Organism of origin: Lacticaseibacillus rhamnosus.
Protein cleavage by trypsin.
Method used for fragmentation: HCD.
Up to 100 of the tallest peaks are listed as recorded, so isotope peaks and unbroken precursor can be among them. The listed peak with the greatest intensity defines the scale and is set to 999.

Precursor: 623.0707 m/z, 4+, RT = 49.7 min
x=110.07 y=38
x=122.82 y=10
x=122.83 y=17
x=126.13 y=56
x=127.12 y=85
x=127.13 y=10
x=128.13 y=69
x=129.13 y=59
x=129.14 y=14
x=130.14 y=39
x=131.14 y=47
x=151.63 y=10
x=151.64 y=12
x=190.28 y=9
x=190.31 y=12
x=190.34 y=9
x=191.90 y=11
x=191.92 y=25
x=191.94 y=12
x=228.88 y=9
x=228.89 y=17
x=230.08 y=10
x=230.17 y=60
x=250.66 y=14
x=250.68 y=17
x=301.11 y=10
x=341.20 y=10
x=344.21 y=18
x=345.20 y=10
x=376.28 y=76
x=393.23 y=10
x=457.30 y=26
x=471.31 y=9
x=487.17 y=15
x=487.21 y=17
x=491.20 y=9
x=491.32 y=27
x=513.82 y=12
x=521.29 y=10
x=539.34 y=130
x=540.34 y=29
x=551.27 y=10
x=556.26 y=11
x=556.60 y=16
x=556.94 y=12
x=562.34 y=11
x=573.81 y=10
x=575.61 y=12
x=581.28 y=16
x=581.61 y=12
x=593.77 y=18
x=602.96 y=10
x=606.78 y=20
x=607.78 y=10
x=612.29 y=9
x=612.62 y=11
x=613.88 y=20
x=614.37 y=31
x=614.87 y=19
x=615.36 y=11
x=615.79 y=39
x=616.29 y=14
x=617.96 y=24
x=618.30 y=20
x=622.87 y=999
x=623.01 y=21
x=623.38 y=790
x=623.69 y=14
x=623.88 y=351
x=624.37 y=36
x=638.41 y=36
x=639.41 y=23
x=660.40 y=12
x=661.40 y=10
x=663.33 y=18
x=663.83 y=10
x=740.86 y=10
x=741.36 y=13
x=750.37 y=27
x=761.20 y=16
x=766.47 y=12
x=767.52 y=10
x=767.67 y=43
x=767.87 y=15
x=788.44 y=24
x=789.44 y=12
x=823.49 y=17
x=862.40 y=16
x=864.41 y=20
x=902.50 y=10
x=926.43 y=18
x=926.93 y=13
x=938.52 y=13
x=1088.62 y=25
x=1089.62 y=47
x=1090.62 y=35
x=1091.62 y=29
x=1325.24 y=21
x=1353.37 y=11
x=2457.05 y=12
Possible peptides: {"(tmt)-YQGGDNAGHTIHAN(deam)GQVYK(tmt)": 0.98}
Mods: a TMT 6/10/11-plex tag on the N-terminus, deamidation on N14 and a TMT 6/10/11-plex tag on K19; Chemical formula: C103[13C]8H167N29[15N]2O34; Calculated mass: 2488.2501 Da; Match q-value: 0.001; From protein: Adenylosuccinate synthetase (purA, A0A853J168); Location: 33-51; Precursor neutral mass: 2488.254 Da; Residues whose order the peaks leave open: G3-D5, A7-T10
Explained peaks: 539.34 = y2, 127.12 = tag reporter, 376.28 = y1, 128.13 = tag reporter, 230.17 = cleaved tag, 129.13 = tag reporter, 126.13 = tag reporter, 131.14 = tag reporter, 130.14 = tag reporter, 615.79 = b10^2, 110.07 = imm. H, 638.41 = y3, 540.34 = y2 iso1, 750.37 = b5, 617.96 = b16^3, 639.41 = y3 iso1, 864.41 = b6, 618.30 = b16^3 iso1, 606.78 = b10-H2O^2, 663.33 = b11-H2O^2, 926.43 = b16^2, 823.49 = y5, 862.40 = b15^2, 556.60 = b14^3 iso1, 767.87 = b13-NH3^2, 616.29 = b10^2 iso1, 129.14 = tag reporter, 926.93 = b16^2 iso1, 938.52 = y6, 741.36 = b12^2 iso1, 766.47 = y4, 556.94 = b14^3 iso2, 556.26 = b14^3, 573.81 = y8^2, 663.83 = b11-H2O^2 iso1, 740.86 = b12^2, 230.08 = int. GGD, 393.23 = b1, 127.13 = tag reporter, 301.11 = int. DNA, 521.29 = b2